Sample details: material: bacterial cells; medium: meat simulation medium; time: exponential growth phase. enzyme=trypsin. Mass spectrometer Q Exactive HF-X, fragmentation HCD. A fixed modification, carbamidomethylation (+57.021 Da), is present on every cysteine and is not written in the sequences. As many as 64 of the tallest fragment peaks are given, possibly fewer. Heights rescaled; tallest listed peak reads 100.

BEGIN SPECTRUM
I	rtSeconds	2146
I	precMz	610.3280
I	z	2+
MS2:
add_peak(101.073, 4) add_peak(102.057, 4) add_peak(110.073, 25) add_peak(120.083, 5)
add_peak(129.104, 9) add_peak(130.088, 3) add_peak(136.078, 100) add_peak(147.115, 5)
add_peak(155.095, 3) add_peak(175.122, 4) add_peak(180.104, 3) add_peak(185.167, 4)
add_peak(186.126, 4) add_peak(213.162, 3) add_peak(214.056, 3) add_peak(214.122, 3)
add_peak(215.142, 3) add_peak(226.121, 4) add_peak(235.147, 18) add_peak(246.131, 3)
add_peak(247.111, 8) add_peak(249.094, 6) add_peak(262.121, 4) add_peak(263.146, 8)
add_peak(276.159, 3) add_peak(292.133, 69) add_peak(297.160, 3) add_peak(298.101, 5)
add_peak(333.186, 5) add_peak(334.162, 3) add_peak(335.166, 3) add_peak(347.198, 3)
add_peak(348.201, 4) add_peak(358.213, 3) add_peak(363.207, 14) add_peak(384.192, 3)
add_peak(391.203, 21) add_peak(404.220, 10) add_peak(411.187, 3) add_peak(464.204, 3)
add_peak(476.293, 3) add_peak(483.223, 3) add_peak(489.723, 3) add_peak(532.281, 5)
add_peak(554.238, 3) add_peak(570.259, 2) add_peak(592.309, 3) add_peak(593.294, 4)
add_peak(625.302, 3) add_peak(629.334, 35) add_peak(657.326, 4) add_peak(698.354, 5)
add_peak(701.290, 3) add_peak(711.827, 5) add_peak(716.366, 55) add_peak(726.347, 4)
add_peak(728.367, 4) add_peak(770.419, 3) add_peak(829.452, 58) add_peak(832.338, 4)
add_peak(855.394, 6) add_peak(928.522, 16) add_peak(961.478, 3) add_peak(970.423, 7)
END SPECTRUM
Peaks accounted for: 147.12 [y1 +K], 276.16 [y2 +E], 404.22 [y4 +AG], 532.28 [y5 +Q], 629.33 [y6 +P], 716.37 [y7 +S], 829.45 [y8 +I], 928.52 [y9 +V], 292.13 [b3 +GAY], 391.20 [b4 +V], 129.10 [y1-H2O], 130.09 [y1-NH3], 698.35 [y7-H2O], 101.07 [a2], 363.21 [a4], 185.17 [internal VI-CO], 213.16 [internal VI], 226.12 [internal PQ], 297.16 [internal PQA], 384.19 [internal SPQA], 483.22 [internal PQAGE], 102.06 [imm(E)], 136.08 [imm(Y)]
Matches:
#1 GAYVISPQAGEK (prob. 99%)
Mods: none; Explained intensity: 69%; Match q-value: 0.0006; Protein's organism: Carnobacterium maltaromaticum; Order taken from the database: G1-Y3, A9-G10